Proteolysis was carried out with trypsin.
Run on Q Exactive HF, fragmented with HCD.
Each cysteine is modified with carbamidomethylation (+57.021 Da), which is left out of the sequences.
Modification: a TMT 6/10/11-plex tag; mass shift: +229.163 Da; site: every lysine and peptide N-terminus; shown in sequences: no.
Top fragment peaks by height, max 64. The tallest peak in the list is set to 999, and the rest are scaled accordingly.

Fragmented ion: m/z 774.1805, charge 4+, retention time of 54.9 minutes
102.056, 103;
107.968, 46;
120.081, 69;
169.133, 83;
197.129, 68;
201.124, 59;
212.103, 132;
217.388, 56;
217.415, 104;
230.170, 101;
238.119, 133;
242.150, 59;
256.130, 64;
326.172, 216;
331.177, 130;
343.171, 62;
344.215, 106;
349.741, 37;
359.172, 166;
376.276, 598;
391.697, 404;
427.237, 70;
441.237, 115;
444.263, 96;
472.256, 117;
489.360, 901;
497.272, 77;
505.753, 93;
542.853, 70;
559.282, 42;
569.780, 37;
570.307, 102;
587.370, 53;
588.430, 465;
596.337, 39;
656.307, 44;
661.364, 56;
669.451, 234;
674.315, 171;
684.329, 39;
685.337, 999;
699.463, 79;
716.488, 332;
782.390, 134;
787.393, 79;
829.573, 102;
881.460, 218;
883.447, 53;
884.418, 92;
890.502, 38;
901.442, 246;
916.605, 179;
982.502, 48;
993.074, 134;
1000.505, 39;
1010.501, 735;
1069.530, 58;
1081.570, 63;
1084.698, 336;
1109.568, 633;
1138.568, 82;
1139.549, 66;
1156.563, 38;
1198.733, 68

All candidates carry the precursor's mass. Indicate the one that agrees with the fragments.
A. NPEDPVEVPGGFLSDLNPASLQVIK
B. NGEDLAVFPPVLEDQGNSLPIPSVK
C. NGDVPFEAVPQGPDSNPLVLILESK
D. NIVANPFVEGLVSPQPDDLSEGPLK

Answer: A
Matched b and y fragment ions: 17 for A, 2 for B, 2 for C and 3 for D.

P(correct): 99%
Ions assigned: imm(E) 102.056; imm(F) 120.081; internal-PV-CO 169.133; internal-PV 197.129; internal-LS 201.124; internal-NP 212.103; intact tag 230.170; internal-PAS-H2O 238.119; internal-LQ 242.150; internal-PAS 256.130; internal-PVE 326.172; b1 344.215; internal-PGGF 359.172; y1 376.276; internal-PGGFL 472.256; y2 489.360; internal-PASLQ 497.272; y8^2+ 542.853; b3 570.307; y3 588.430; b4 685.337; y4-NH3 699.463; y4 716.488; b5 782.390; y5 829.573; b6 881.460; y6 916.605; a7 982.502; y17^2+ 993.074; b7 1010.501; a8 1081.570; y8 1084.698; b8 1109.568; y9 1198.733